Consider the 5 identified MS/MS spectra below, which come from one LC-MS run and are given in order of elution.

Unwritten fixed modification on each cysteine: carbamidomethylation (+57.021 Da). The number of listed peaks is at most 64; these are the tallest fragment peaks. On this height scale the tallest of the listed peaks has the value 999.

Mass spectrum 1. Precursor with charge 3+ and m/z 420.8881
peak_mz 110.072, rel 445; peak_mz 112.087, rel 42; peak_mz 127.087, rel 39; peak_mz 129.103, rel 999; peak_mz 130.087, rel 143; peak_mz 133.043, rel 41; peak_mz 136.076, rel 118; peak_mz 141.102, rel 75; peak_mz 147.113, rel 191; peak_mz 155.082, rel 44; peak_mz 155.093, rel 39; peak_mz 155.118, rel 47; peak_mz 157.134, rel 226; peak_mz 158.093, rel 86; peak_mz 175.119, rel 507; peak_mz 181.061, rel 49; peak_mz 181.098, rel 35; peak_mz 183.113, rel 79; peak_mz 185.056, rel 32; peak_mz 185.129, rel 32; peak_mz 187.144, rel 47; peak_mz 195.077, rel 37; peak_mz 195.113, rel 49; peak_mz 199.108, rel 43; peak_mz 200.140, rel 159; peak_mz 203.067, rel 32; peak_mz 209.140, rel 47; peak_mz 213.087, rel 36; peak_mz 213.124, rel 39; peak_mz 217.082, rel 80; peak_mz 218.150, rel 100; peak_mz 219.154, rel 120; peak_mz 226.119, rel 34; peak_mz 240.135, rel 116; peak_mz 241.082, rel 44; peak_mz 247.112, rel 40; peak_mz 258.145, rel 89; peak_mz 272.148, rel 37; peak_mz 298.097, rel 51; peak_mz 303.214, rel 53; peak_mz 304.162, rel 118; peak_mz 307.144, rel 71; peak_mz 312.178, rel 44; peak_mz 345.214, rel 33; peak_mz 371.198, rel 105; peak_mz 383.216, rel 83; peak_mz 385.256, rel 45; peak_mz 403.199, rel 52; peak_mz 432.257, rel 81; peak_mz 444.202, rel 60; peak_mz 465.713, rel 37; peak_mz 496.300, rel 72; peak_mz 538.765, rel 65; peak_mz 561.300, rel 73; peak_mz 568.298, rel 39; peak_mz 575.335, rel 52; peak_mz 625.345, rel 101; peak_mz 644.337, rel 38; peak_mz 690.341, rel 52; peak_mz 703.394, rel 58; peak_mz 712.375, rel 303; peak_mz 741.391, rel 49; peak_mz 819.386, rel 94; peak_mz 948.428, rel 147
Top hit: ALKEEEEKER
Assignment confidence: 99%
Matched intensity: 26%
Identified fragments: 175.12 = y1 | 304.16 = y2 | 432.26 = y3 | 561.30 = y4 | 690.34 = y5 | 819.39 = y6 | 948.43 = y7 | 538.77 = y8 2+ | 185.13 = b2 | 158.09 = y1-NH3 | 272.15 = y4-H2O 2+ | 465.71 = y7-H2O 2+ | 213.12 = b4-NH3 2+ | 157.13 = a2 | 112.09 = imm(R-NH3)

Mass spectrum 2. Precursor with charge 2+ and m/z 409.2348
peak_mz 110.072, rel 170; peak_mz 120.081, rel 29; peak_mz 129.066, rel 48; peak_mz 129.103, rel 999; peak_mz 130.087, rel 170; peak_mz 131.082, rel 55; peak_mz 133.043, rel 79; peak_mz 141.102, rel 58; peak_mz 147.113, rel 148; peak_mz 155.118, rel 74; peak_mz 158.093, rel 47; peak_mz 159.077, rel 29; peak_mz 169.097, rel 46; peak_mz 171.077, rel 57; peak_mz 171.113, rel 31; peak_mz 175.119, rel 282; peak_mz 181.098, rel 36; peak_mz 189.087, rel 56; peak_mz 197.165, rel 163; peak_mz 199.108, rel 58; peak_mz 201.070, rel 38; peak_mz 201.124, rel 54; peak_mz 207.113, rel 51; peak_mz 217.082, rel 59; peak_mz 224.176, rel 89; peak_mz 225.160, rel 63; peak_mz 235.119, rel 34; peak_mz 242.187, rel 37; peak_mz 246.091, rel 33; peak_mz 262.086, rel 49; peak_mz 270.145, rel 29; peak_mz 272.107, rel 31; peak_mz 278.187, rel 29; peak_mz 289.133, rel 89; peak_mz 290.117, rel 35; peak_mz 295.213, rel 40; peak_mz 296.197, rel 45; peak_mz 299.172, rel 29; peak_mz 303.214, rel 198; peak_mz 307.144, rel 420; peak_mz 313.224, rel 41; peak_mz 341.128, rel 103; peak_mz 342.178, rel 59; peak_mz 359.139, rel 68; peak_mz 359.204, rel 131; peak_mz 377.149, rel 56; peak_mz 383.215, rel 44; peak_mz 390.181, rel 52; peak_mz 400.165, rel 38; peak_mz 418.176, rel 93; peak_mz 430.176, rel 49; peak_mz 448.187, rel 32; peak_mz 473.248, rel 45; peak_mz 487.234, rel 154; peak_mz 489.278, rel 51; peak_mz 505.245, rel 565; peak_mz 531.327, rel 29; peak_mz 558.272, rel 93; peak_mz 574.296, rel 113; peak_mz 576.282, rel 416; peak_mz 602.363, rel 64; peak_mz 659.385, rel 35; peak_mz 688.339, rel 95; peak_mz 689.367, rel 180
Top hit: KLAPTCK
Assignment confidence: 99%
Matched intensity: 59%
Identified fragments: 147.11 = y1 | 307.14 = y2 | 505.25 = y4 | 576.28 = y5 | 689.37 = y6 | 242.19 = b2 | 313.22 = b3 | 129.10 = y1-H2O | 130.09 = y1-NH3 | 289.13 = y2-H2O | 290.12 = y2-NH3 | 390.18 = y3-H2O | 487.23 = y4-H2O | 558.27 = y5-H2O | 224.18 = b2-H2O | 225.16 = b2-NH3 | 295.21 = b3-H2O | 296.20 = b3-NH3 | 270.15 = APT internal | 341.13 = PTC-H2O internal | 359.14 = PTC internal | 430.18 = APTC internal | 133.04 = imm(C(cam))

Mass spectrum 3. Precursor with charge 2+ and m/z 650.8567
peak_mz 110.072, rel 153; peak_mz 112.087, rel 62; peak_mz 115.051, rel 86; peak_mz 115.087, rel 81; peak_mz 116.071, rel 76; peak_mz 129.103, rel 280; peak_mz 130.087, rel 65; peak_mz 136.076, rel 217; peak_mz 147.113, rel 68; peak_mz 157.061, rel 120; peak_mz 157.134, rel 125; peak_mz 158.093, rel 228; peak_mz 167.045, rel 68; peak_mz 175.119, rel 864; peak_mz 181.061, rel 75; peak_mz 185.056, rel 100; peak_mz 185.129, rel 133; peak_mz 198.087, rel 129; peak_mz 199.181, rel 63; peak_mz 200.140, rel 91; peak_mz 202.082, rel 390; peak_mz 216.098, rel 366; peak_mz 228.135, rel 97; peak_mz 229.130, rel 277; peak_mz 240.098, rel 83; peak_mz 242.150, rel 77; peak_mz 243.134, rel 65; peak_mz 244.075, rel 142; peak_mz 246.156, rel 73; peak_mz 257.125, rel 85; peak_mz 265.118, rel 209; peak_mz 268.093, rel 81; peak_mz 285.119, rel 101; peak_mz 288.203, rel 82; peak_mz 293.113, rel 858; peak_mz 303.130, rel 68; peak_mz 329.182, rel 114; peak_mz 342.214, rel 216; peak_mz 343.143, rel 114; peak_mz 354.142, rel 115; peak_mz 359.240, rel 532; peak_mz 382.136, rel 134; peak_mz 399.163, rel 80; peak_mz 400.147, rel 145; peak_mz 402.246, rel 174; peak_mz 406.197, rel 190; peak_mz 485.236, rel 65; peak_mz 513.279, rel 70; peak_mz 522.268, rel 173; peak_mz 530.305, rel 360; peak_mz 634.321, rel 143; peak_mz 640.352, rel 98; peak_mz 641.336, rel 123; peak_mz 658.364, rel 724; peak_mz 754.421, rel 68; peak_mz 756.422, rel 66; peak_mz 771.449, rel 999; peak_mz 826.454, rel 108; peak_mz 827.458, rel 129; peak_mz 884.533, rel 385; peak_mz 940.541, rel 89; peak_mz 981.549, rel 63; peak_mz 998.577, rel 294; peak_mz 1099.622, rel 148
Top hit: SNTNLLQQNLR
Assignment confidence: 99%
Matched intensity: 56%
Identified fragments: 175.12 = y1 | 288.20 = y2 | 402.25 = y3 | 530.31 = y4 | 658.36 = y5 | 771.45 = y6 | 884.53 = y7 | 998.58 = y8 | 1099.62 = y9 | 202.08 = b2 | 303.13 = b3 | 158.09 = y1-NH3 | 513.28 = y4-NH3 | 641.34 = y5-NH3 | 754.42 = y6-NH3 | 981.55 = y8-NH3 | 185.06 = b2-NH3 | 285.12 = b3-H2O | 399.16 = b4-H2O | 400.15 = b4-NH3 | 198.09 = NT-H2O internal | 200.14 = NL-CO internal | 216.10 = NT internal | 228.14 = NL internal | 229.13 = QQ-CO internal | 242.15 = LQ internal | 257.13 = QQ internal | 329.18 = TNL internal | 112.09 = imm(R-NH3)

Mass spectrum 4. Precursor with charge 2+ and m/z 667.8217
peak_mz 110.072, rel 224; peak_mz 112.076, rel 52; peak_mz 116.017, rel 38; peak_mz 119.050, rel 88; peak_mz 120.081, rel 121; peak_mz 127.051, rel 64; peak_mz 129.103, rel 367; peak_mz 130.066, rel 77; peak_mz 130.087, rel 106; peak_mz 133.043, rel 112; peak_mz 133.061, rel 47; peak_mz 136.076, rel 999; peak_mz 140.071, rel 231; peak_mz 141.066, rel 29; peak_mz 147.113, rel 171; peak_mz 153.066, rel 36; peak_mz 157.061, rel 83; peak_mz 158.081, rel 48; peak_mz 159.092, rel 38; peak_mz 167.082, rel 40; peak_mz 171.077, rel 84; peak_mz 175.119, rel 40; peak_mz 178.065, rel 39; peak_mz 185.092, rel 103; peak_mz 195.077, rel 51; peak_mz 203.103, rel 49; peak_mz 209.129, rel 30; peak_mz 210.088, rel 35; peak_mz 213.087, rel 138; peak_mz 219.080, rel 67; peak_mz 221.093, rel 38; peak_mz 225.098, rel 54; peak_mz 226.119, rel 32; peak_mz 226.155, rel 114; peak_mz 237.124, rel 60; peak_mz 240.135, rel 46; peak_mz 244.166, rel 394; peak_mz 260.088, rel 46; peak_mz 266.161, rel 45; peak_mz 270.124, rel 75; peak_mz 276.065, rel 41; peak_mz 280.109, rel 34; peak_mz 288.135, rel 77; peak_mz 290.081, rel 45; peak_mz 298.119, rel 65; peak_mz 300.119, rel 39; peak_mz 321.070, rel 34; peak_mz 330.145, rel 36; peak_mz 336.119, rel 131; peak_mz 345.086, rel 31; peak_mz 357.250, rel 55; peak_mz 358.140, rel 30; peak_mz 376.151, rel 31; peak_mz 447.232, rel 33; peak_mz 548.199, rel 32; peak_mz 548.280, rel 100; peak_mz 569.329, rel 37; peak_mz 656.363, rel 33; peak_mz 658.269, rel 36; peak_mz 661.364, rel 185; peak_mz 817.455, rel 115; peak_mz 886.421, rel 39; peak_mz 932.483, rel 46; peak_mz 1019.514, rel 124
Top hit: EWSDGVLTNSAR
Assignment confidence: 90%
Matched intensity: 14%
Identified fragments: 175.12 = y1 | 447.23 = y4 | 548.28 = y5 | 661.36 = y6 | 817.46 = y8 | 932.48 = y9 | 1019.51 = y10 | 298.12 = b2-H2O | 288.14 = a2 | 159.09 = imm(W)

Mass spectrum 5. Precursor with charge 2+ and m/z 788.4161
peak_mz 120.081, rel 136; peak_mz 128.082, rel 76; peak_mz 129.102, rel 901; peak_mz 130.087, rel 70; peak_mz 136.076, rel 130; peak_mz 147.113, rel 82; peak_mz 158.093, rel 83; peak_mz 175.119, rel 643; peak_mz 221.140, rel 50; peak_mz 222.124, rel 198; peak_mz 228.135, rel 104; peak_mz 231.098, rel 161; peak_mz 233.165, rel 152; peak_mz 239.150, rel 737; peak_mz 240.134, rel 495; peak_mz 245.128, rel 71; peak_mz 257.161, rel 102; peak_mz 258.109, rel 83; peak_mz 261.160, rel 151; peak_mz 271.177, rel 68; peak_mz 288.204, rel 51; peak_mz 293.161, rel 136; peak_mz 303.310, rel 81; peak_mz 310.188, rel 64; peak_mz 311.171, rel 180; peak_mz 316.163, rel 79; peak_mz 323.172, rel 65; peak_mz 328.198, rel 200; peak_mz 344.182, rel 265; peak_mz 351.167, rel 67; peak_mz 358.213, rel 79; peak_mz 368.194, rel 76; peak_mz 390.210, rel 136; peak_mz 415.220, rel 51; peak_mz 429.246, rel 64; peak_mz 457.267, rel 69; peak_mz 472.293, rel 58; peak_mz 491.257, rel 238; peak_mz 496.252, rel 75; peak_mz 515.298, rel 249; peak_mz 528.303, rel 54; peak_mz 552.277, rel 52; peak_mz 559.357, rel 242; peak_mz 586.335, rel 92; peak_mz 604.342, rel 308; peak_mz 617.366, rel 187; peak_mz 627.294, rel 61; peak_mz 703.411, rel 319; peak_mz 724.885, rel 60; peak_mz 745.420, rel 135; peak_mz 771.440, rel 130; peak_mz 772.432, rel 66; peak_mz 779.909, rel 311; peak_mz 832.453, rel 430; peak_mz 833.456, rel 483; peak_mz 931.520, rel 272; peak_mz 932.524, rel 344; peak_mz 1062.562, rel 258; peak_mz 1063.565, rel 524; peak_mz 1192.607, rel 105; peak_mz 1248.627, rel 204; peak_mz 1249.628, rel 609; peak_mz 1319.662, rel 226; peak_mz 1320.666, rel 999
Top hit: QKAGEMVEVLTSQR
Assignment confidence: 99%
Matched intensity: 40%
Identified fragments: 175.12 = y1 | 390.21 = y3 | 491.26 = y4 | 604.34 = y5 | 703.41 = y6 | 832.45 = y7 | 931.52 = y8 | 1062.56 = y9 | 1248.63 = y11 | 1319.66 = y12 | 257.16 = b2 | 328.20 = b3 | 158.09 = y1-NH3 | 586.34 = y5-H2O | 239.15 = b2-H2O | 240.13 = b2-NH3 | 310.19 = b3-H2O | 311.17 = b3-NH3 | 368.19 = b4-NH3 | 496.25 = b5-H2O | 627.29 = b6-H2O | 258.11 = AGE internal

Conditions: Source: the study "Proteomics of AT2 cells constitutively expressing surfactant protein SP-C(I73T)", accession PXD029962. Source species: Mus musculus. AT2 cells isolated, proteins extracted by MPLEx, reduced, alkylated, trypsin digested, C18 desalted; nanoLC (70 cm C18) on Q Exactive HF-X, data-dependent HCD, label-free. Recorded for this sample: strain: C57BL/6J; material: isolated lung alveolar type 2 cells; genotype: wild type (WT/CreERT). Proteins were subjected to digestion with trypsin. Fragmented by HCD.